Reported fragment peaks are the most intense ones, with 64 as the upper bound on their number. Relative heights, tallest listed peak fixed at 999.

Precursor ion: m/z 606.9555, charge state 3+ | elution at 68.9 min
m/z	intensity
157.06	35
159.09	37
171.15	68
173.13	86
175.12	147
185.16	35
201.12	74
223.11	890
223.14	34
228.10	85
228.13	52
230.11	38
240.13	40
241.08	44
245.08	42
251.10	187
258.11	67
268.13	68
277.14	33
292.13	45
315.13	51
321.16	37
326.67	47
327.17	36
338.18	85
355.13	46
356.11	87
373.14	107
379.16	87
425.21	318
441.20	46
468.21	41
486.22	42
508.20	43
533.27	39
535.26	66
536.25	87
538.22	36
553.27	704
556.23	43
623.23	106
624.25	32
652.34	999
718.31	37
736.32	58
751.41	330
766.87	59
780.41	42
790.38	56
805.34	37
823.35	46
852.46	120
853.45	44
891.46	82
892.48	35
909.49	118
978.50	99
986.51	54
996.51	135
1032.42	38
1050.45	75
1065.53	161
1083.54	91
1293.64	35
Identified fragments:
173.13,internal LS-CO
175.12,y1
201.12,internal LS
223.11,a2
228.13,internal VQ
230.11,internal QE-CO
245.08,internal ED
251.10,b2
258.11,internal QE
268.13,y4-H2O 2+
277.14,y4 2+
292.13,internal YQ
321.16,y2-NH3
326.67,y5 2+
338.18,y2
355.13,internal QED-H2O
373.14,internal QED
379.16,b3
425.21,y3
486.22,internal QEDL
508.20,b4
533.27,y10-H2O 2+
535.26,y4-H2O
536.25,y4-NH3
553.27,y4
623.23,b5
652.34,y5
718.31,b6-H2O
736.32,b6
751.41,y6
805.34,b7-H2O
823.35,b7
852.46,y7
891.46,y8-H2O
909.49,y8
978.50,y9-H2O
996.51,y9
1065.53,y10-H2O
1083.54,y10
1293.64,y12-H2O
Matches:
  SYQEDLSSGTVVQSYR (near certain, 99%)
PTMs: none
Molecular formula: C77H119N21O30
Organism: Ramazzottius varieornatus
Measured neutral mass: 1817.845 Da
Stretches of unproven order: S1-Y2

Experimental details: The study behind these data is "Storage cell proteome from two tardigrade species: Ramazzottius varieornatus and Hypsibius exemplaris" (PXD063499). The study covers Ramazzottius varieornatus and Hypsibius exemplaris. Conditions of this sample: material: storage cells; treatment: starved 48 h. Protein cleavage by trypsin. The mass spectrometer used was Orbitrap Exploris 480, with HCD as the fragmentation method.